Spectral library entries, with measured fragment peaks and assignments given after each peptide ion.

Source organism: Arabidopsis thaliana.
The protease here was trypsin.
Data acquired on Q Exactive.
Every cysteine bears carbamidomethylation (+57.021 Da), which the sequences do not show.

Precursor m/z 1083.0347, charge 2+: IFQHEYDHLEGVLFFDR
120.082 [46] Imm-F
129.103 [41]
130.087 [16]
136.077 [24] Imm-Y
138.056 [21]
144.082 [23]
147.114 [20]
175.120 [96] y1
201.125 [17]
204.087 [20]
211.146 [12]
233.166 [20] a2
261.161 [16] b2
267.110 [20] int. HE
272.173 [77]
427.223 [14]
437.218 [23] y3
441.191 [13]
494.313 [40]
498.291 [25]
526.285 [31] b4
543.318 [24]
545.203 [15] int. HEYD
584.286 [26] y4
654.382 [22]
655.326 [41] b5
671.370 [15]
697.377 [29] y5
818.382 [16] b6
853.465 [54] y7
888.929 [46] y14 2+
910.443 [15]
921.487 [33]
933.415 [34] b7
943.946 [19] y15-H2O 2+
944.451 [37] y15-NH3 2+
964.483 [16] y8-H2O
982.505 [43] y8
1026.486 [20] y16 2+
1027.474 [14]
1065.609 [45]
1066.578 [17]
1070.469 [22] b8
1074.019 [19] precursor-H2O 2+
1074.542 [25]
1075.027 [22]
1095.600 [37] y9
1096.575 [17]
1102.600 [30]
1183.550 [18] b9
1217.627 [29]
1232.650 [100] y10
1312.599 [20] b10
1316.681 [28]
1347.667 [37] y11
1349.651 [14]
1415.720 [15]
1468.685 [15] b12
1510.742 [64] y12
1512.711 [17]
1631.799 [15]
1639.795 [41] y13
1776.846 [23] y14
1841.955 [30]
Est. probability: 99%

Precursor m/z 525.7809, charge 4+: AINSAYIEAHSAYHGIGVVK
120.082 [8]
129.067 [9]
129.103 [20] y1-H2O
130.087 [12] y1-NH3
131.082 [4]
135.243 [6]
135.787 [5]
136.077 [48] Imm-Y
136.917 [4]
147.114 [17] y1
155.082 [5]
155.738 [6]
155.750 [7]
156.099 [13]
156.112 [7]
156.463 [5]
156.775 [9]
157.061 [5]
157.135 [100] a2
157.494 [9]
158.167 [5]
158.179 [14]
158.537 [7]
158.549 [6]
159.228 [4]
173.129 [13] y3 2+
174.088 [8] int. NS-CO
175.120 [5]
185.129 [12] b2
201.124 [9]
202.084 [23] int. NS
207.113 [6]
209.105 [5] int. AH
215.141 [7]
246.181 [6] y2
249.161 [8]
256.093 [6]
272.172 [10]
273.122 [7] int. NSA
353.349 [5]
389.199 [6]
402.276 [7] y4
572.384 [8] y6
584.316 [11] y11 2+
684.357 [10] y13 2+
686.363 [7]
709.433 [9] y7
740.901 [28] y14 2+
759.403 [8]
786.378 [7]
822.439 [18] y15 2+
850.411 [10]
998.840 [8]
1030.566 [24] y10
1031.588 [8]
Est. probability: 99%

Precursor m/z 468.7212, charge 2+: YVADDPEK
120.081 [7]
129.066 [2]
129.103 [56] y1-H2O
130.087 [13] y1-NH3
136.076 [100] Imm-Y
139.087 [2]
147.045 [2]
147.113 [19] y1
169.098 [2]
175.120 [14]
181.061 [9]
186.125 [9]
187.071 [2] int. AD
196.146 [3]
197.130 [10]
199.072 [3]
199.108 [9] int. PE-CO
201.123 [2]
209.140 [7]
213.088 [2] int. DP
214.156 [2]
217.083 [12]
226.119 [5]
227.067 [3]
227.103 [11] int. PE
233.093 [3]
234.148 [2]
235.145 [44] a2
237.136 [3]
244.166 [5]
245.078 [9]
258.144 [3] y2-H2O
263.140 [8] b2
272.126 [5]
276.155 [3] y2
283.141 [3]
301.115 [2]
302.100 [2] int. ADD
308.167 [2]
310.179 [2]
345.628 [2]
355.200 [2] y3-H2O
373.210 [40] y3
393.213 [2]
409.156 [2]
450.237 [3]
460.729 [3]
488.238 [9] y4
511.247 [4]
518.271 [2]
544.325 [3]
570.290 [2]
575.636 [2]
615.325 [31]
659.355 [9]
674.303 [35] y6
690.248 [2]
694.352 [2]
697.320 [8]
702.366 [8]
718.239 [6]
773.379 [17] y7
784.355 [2]
809.370 [3]
Est. probability: 99%

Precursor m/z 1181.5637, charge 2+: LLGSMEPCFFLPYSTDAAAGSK
120.082 [17] Imm-F
126.056 [7]
129.103 [13] y1-H2O
130.087 [4] y1-NH3
136.077 [14] Imm-Y
138.056 [15]
147.114 [8] y1
171.114 [6] int. LG
175.120 [9]
185.093 [4]
185.166 [7]
199.182 [9] a2
200.140 [4]
204.087 [10]
212.104 [9]
215.140 [4]
227.176 [8] b2
228.135 [6]
233.130 [7]
258.091 [16] int. PC
261.092 [6] int. ME
291.168 [5] y3
362.206 [7] y4
389.185 [7] int. LGSM
405.157 [15]
500.219 [7]
504.279 [12] y6
518.233 [9]
524.234 [4]
538.303 [8]
551.259 [10]
552.229 [15] int. PCFF
561.341 [7]
603.314 [6]
613.304 [9] b6-H2O
619.307 [9] y7
631.311 [7] b6
637.321 [6]
664.344 [7]
665.314 [15] int. PCFFL
720.352 [7] y8
777.348 [6]
779.369 [8]
807.388 [12] y9
808.416 [10]
878.440 [9]
904.417 [6]
907.482 [7]
970.460 [4] y10
1049.496 [8] y11-H2O
1067.506 [100] y11
1070.480 [6]
1108.536 [9]
1176.671 [11]
1177.644 [7]
1212.604 [6]
1327.659 [13] y13
1328.645 [10]
1474.728 [10] y14
1633.838 [6]
1731.821 [39] y16
1734.807 [5]
1750.009 [6]
1752.060 [5]
Est. probability: 99%